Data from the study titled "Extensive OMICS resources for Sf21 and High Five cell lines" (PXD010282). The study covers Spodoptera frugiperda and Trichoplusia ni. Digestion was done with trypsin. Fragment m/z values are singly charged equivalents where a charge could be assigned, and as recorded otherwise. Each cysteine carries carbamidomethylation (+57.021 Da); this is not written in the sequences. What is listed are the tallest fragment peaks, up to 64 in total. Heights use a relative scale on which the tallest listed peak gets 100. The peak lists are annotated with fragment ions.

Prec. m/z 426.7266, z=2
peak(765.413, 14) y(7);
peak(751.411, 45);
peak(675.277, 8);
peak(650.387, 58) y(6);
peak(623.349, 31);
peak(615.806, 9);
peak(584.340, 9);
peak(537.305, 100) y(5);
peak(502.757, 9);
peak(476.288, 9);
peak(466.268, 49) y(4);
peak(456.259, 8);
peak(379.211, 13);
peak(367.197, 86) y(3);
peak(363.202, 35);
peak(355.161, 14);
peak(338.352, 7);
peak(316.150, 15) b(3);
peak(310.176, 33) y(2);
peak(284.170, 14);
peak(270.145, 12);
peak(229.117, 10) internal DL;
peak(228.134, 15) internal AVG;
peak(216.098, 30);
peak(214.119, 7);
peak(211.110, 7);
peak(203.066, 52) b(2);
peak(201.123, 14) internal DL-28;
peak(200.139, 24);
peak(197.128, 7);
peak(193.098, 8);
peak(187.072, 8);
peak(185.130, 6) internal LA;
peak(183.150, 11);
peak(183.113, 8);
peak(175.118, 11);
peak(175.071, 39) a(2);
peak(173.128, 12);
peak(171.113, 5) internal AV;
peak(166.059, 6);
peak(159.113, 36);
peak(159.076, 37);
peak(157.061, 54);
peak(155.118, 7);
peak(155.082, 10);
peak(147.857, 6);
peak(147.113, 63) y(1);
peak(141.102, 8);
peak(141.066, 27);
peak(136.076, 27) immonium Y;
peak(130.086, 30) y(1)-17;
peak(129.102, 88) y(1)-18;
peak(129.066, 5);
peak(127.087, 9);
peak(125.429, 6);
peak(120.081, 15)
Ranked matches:
#1 SDLAVGYK, 0.99
Modifications: none; Mass error: -0.3 ppm; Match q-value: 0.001; Measured neutral mass: 851.439 Da; Order not shown by the fragments: none